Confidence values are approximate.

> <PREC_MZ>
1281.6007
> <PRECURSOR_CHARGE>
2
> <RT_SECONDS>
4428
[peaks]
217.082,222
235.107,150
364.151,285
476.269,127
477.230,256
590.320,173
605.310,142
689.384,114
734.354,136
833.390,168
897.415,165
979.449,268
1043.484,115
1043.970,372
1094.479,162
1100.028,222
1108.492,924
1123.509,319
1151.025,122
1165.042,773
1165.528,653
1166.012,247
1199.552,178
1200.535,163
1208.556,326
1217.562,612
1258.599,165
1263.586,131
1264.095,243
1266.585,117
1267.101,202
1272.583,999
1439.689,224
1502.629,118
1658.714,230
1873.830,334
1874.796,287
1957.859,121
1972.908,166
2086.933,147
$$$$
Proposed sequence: not identified
Precursor neutral mass: 2561.187 Da

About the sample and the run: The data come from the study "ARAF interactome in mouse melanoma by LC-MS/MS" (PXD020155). This one is from Mus musculus. The sample: strain: NRAS-mutated mouse melanoma cells; material: cultured melanoma cells; medium: HAM F-12 with 10% fetal bovine serum; extract: anti-ARAF immunoprecipitation, on-bead tryptic digest. The proteins underwent trypsin digestion. Spectra were acquired by HCD fragmentation; the instrument was Q Exactive HF-X.